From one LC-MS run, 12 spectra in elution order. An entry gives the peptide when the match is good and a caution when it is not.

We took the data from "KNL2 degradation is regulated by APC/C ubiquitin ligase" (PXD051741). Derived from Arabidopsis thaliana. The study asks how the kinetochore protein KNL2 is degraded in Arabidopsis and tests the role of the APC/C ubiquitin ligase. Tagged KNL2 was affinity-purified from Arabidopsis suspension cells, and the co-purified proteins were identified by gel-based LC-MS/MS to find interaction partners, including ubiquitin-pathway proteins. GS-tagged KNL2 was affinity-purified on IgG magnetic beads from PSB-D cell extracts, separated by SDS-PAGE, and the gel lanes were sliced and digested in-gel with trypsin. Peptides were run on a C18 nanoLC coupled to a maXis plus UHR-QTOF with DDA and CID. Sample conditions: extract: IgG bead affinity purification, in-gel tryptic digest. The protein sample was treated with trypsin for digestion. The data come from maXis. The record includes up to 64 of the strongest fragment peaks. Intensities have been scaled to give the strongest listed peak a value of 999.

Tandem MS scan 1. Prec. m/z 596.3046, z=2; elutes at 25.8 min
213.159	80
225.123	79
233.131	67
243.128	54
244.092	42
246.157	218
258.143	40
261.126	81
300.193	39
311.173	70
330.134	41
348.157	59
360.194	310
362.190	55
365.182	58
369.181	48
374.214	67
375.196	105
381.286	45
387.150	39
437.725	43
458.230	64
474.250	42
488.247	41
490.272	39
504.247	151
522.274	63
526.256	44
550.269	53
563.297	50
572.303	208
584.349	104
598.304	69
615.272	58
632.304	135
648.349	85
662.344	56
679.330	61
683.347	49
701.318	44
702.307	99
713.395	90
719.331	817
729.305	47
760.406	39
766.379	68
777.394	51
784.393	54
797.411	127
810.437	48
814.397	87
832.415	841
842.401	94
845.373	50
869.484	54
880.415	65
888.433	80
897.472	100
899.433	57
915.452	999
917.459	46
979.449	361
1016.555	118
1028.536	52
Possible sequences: {"VIM[Oxidation]LSQEEAR": 0.99}
Order not shown by the fragments: V1-I2, A9-R10
Peak annotations: [(213.159, "b2"), (233.131, "internal IM[Oxidation]-CO"), (246.157, "y2"), (261.126, "internal IM[Oxidation]"), (348.157, "internal M[Oxidation]LS"), (360.194, "b3"), (375.196, "y3"), (387.150, "internal QEE"), (504.247, "y4"), (615.272, "y5-NH3"), (632.304, "y5"), (701.318, "y6-H2O"), (702.307, "y6-NH3"), (719.331, "y6"), (814.397, "y7-H2O"), (832.415, "y7"), (915.452, "y8-CH4SO"), (979.449, "y8"), (1028.536, "y9-CH4SO")]

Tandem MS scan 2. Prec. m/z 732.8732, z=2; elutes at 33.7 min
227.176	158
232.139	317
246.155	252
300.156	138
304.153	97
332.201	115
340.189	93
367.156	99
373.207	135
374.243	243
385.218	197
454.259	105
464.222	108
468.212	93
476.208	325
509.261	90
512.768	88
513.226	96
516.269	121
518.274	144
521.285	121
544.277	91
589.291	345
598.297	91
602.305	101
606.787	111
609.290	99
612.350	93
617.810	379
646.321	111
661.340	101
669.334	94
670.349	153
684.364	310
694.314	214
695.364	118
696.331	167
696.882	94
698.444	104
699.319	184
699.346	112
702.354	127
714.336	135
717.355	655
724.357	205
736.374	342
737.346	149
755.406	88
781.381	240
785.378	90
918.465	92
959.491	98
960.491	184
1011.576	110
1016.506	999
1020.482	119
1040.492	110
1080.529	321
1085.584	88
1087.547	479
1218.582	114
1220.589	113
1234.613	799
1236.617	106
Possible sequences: {"RLDAIDAYTAEAR": 0.90}
Order not shown by the fragments: R1-D3, A4-D6, T9-E11, A12-R13
Peak annotations: [(246.155, "y2"), (385.218, "b3"), (684.364, "b6"), (724.357, "p-NH3^2+"), (755.406, "b7"), (781.381, "y7"), (918.465, "b8"), (1080.529, "y10")]

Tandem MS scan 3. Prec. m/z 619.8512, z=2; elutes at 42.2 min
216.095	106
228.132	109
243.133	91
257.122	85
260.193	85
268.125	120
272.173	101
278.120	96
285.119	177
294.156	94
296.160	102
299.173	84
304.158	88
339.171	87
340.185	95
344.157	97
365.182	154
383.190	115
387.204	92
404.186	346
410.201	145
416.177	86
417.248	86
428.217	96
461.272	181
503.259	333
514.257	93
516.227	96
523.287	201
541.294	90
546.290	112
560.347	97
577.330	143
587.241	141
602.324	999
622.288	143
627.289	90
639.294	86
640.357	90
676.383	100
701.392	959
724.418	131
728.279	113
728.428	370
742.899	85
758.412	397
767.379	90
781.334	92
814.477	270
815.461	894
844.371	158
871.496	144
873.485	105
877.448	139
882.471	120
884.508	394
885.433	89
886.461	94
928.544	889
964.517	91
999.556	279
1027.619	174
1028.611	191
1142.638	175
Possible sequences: {"TNSIVYTSLIK": 0.90}
Order not shown by the fragments: T1-N2, S3-V5, Y6-L9, I10-K11
Peak annotations: [(216.095, "b2"), (260.193, "y2"), (285.119, "b3-H2O"), (724.418, "y6")]

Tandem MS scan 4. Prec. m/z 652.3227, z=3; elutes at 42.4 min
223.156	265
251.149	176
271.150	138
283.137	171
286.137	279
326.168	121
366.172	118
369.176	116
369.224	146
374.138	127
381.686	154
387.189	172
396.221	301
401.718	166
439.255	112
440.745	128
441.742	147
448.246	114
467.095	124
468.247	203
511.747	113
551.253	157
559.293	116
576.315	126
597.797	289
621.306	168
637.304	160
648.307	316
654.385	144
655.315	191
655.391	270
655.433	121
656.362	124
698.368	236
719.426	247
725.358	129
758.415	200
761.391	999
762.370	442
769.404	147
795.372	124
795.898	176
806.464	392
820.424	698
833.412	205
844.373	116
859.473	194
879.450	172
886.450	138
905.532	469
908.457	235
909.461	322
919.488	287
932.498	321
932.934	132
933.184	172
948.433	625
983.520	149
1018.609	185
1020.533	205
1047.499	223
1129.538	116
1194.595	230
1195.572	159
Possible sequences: {"LPHGDQLFVDAPEM[Oxidation]IEK": 0.90}
Organism: Arabidopsis thaliana
Order not shown by the fragments: L1-Q6, P12-K17
Peak annotations: [(286.137, "internal VDA"), (374.138, "internal PEM[Oxidation]"), (381.686, "y6^2+"), (597.797, "y10^2+"), (637.304, "b12-NH3^2+"), (648.307, "b6"), (698.368, "y6-CH4SO"), (761.391, "b7"), (762.370, "y6"), (769.404, "y7-CH4SO"), (795.372, "y14-H2O^2+"), (833.412, "y7"), (908.457, "b8"), (948.433, "y8"), (1047.499, "y9")]

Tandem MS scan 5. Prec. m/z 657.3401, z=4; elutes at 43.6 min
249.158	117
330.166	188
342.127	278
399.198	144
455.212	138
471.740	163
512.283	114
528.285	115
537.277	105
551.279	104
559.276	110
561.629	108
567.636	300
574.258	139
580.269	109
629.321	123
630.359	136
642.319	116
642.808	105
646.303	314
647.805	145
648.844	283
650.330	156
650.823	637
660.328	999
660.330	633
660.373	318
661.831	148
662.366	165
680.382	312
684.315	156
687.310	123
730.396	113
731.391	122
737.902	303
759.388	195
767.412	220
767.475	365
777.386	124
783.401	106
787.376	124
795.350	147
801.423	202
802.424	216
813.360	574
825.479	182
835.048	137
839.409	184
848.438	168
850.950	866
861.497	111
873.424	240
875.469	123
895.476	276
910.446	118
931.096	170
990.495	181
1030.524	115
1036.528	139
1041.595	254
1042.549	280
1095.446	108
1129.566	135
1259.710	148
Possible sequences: {"LQETPDEIPEGGTPHTVSLLLHDK": 0.90}
Order not shown by the fragments: L1-D6, G11-T13, P14-V17, S18-L20, H22-K24
Peak annotations: [(342.127, "internal PDE"), (399.198, "y3"), (455.212, "b4-NH3"), (512.283, "y4"), (551.279, "b5-H2O"), (567.636, "y16^3+"), (630.359, "y11^2+"), (684.315, "b6"), (737.902, "y14^2+"), (795.350, "b7-H2O"), (802.424, "y15^2+"), (813.360, "b7"), (825.479, "y7"), (850.950, "y16^2+"), (1259.710, "y11")]

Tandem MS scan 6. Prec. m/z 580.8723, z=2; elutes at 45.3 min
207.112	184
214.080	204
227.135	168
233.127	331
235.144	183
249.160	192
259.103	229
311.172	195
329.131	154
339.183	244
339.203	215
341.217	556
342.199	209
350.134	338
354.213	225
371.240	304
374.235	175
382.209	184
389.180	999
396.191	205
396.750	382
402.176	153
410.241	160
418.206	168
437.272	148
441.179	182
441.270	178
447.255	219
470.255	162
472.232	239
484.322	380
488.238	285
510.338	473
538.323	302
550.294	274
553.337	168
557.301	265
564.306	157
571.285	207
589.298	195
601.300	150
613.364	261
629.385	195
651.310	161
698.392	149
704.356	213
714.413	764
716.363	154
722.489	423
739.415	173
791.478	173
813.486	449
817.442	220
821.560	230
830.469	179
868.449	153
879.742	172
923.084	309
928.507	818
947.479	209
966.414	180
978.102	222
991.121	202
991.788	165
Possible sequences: {"LPEVLVIHLK": 0.90}
Order not shown by the fragments: L1-E3, L5-V6, I7-K10
Peak annotations: [(510.338, "y4"), (722.489, "y6"), (821.560, "y7")]

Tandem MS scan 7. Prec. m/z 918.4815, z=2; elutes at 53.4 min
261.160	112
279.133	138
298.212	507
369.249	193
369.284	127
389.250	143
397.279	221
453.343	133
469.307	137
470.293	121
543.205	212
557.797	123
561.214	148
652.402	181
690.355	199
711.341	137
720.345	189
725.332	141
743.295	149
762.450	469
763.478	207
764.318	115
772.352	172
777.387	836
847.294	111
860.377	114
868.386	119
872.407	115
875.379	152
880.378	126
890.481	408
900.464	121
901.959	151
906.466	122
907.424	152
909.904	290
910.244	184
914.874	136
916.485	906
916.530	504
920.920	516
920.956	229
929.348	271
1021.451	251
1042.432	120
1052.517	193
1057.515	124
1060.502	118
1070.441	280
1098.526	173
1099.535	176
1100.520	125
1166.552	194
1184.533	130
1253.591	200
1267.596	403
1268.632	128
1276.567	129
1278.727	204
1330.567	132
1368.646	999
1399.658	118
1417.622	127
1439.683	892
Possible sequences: {"ALLVATTDC[Carbamidomethyl]EPLYLTR": 0.90}
Order not shown by the fragments: A1-L3, D8-E10, P11-Y13, L14-R16
Peak annotations: [(298.212, "b3"), (369.284, "a4"), (389.250, "y3"), (397.279, "b4"), (652.402, "b7-H2O"), (711.341, "y12-H2O^2+"), (720.345, "y12^2+"), (762.450, "y6"), (1166.552, "y9"), (1267.596, "y10"), (1368.646, "y11"), (1439.683, "y12")]

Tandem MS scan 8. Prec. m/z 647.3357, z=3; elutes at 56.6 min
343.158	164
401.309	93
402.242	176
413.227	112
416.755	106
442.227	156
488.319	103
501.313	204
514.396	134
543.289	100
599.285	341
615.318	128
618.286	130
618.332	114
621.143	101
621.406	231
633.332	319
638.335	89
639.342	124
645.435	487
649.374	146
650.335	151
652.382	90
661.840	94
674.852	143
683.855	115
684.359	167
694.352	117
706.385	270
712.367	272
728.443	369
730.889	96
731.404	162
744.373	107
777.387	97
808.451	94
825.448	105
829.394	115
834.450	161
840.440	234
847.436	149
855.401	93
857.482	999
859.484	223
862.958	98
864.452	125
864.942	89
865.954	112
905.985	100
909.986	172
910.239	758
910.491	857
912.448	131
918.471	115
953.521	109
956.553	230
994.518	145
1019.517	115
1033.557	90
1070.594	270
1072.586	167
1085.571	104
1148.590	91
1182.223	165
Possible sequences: {"NQQNFLELLQLGETHR": 0.90}
Order not shown by the fragments: N1-L8, G12-E13, T14-R16
Peak annotations: [(413.227, "y3"), (599.285, "y5"), (694.352, "y6-H2O"), (712.367, "y6"), (840.440, "y7"), (953.521, "y8")]

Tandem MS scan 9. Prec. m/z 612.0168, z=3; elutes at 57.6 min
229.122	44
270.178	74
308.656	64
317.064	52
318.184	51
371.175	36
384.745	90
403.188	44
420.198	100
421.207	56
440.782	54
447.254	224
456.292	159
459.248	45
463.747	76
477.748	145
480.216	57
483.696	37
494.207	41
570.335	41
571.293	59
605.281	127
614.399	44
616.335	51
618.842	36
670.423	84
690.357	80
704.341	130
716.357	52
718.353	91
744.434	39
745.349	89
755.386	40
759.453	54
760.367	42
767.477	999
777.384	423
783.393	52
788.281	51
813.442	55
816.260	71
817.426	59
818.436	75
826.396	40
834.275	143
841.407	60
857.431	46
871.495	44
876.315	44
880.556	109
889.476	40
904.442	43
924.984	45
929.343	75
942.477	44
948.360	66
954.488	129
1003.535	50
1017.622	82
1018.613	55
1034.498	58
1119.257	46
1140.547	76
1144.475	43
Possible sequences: {"IPLC[Carbamidomethyl]YAVHLPTIPALR": 0.90}
Order not shown by the fragments: I1-A6, T11-I12, P13-R16
Peak annotations: [(371.175, "internal PLC[Carbamidomethyl]"), (440.782, "y8^2+"), (456.292, "y4"), (477.748, "b8^2+"), (494.207, "internal C[Carbamidomethyl]YAV"), (670.423, "y6"), (704.341, "internal PLC[Carbamidomethyl]YAV"), (718.353, "b6"), (767.477, "y7"), (817.426, "b7"), (880.556, "y8"), (954.488, "b8"), (1017.622, "y9")]

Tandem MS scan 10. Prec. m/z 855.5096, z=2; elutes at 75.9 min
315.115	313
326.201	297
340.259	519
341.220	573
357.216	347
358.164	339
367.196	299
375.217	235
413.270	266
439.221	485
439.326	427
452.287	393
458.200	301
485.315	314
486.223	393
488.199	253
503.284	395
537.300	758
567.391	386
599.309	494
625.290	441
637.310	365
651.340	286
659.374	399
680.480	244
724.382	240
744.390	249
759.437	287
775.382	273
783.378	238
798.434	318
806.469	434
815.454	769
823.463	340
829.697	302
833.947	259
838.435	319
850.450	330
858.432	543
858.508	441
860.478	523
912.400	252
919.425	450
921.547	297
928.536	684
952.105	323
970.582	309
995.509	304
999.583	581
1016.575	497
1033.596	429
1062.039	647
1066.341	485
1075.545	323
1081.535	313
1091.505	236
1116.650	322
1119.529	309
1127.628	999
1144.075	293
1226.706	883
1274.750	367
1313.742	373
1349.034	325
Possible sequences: {"GLLLSVQAIQALLENK": 0.90}
Order not shown by the fragments: G1-L4, Q10-L12, L13-K16
Peak annotations: [(503.284, "y4"), (798.434, "y7-NH3"), (815.454, "y7"), (928.536, "y8"), (999.583, "y9"), (1127.628, "y10"), (1226.706, "y11"), (1313.742, "y12")]

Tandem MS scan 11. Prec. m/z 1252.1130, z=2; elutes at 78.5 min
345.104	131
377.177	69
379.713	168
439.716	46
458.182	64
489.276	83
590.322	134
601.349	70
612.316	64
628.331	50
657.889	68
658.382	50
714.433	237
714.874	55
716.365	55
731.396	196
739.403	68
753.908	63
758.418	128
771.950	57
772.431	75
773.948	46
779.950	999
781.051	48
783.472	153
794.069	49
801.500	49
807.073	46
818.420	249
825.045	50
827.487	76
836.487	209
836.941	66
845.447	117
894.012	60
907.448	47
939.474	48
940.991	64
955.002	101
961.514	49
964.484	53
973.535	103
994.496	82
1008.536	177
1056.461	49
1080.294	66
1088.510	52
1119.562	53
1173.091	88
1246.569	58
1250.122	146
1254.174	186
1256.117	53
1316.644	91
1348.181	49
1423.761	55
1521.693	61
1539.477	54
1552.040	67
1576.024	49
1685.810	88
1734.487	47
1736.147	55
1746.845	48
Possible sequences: {"DDGLAEIC[Carbamidomethyl]SLLEQQISPSSVVDK": 0.60, "something else": 0.40}
Peak annotations: [(731.396, "y7"), (818.420, "y8"), (1056.461, "b10-H2O"), (1316.644, "y12"), (1685.810, "b15")]

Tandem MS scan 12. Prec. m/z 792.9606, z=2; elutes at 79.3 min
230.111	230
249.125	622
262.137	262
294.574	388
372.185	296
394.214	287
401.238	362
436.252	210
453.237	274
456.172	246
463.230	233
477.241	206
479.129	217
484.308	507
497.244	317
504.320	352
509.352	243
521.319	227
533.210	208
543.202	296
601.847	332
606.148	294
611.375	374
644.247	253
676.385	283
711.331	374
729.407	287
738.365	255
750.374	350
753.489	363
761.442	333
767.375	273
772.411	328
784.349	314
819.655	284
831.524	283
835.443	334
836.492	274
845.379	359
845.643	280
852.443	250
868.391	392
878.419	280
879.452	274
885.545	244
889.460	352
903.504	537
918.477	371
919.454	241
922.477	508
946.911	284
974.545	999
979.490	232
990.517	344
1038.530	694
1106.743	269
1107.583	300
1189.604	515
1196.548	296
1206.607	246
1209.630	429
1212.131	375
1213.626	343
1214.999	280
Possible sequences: {"TPLSLVAGLMWLGVK": 0.60, "something else": 0.40}
Peak annotations: [(611.375, "b6"), (903.504, "y8"), (974.545, "y9")]